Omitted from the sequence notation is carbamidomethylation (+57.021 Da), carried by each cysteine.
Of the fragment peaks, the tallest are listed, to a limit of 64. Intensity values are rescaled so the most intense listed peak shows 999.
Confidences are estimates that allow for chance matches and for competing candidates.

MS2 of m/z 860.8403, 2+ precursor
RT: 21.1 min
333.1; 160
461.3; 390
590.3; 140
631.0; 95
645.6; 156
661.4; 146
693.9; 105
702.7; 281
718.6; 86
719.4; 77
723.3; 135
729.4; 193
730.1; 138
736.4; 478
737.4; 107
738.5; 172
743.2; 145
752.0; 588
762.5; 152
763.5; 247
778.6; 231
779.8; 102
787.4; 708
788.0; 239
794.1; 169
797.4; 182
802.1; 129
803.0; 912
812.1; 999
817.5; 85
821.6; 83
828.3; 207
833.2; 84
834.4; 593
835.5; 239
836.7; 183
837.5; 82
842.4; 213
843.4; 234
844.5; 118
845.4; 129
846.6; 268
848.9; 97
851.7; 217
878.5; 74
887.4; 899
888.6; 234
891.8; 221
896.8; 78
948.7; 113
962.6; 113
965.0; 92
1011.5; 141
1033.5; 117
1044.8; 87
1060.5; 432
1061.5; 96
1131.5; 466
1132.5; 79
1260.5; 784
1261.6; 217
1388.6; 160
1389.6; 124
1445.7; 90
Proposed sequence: PPAENS(ph)SAPEAEQGGAE (tentative); else PPAENSS(ph)APEAEQGGAE (tentative)
From protein: Y-box-binding protein 1 (Ybx1, P62960)
Position in protein: 306-322
Species: Mus musculus
Observed mass: 1719.666 Da
Interpreted peaks for the leading candidate: prec-H3PO4++ (812.1), y_9 (887.4), b_12 (1260.5), b_8 (834.4), b_8-H3PO4 (736.4), b_11 (1131.5), b_10 (1060.5), y_5 (461.3), b_8 isotope (835.5), y_9 isotope (888.6), b_12 isotope (1261.6), b_13 (1388.6), y_4 (333.1), y_7 (661.4), y_6 (590.3), b_13 isotope (1389.6), b_11-H3PO4 (1033.5), b_8-H3PO4 isotope (737.4), b_10 isotope (1061.5), b_14 (1445.7), b_11 isotope (1132.5)

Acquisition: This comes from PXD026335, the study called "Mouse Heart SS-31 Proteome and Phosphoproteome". Species of origin: Mus musculus. Sample details: material: heart; extract: phosphopeptide enrichment (Fe-IMAC); method: LTQ Orbitrap Velos, CID ion trap MS/MS. Protein cleavage by trypsin. Dissociation method: CID. Expect fragment mass errors of up to 0.5 m/z.